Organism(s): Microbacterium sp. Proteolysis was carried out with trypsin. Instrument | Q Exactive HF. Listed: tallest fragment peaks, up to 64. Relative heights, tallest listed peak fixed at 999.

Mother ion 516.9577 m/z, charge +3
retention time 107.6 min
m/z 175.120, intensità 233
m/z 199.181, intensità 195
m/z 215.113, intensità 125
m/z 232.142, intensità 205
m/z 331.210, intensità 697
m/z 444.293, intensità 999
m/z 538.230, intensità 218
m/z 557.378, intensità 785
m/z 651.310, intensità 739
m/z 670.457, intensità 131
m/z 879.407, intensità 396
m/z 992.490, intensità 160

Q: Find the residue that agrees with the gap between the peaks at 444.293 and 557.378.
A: The spacing of 113.085 matches leucine or isoleucine (L/I), whose residue mass is 113.084.

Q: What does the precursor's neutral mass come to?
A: A neutral mass of 1547.851 Da follows from (m/z − 1.00728) × 3.

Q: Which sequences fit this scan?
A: DLGHDIPMLLLVGR [confident, 99%]

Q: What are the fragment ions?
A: y1 = 175.120 | y2 = 232.142 | y3 = 331.210 | y4 = 444.293 | y5 = 557.378 | y6 = 670.457 | b5 = 538.230 | b6 = 651.310 | b8 = 879.407 | b9 = 992.490 | y2-17 = 215.113

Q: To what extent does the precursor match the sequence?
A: Calc. m/z 516.9571, error +1.2 ppm.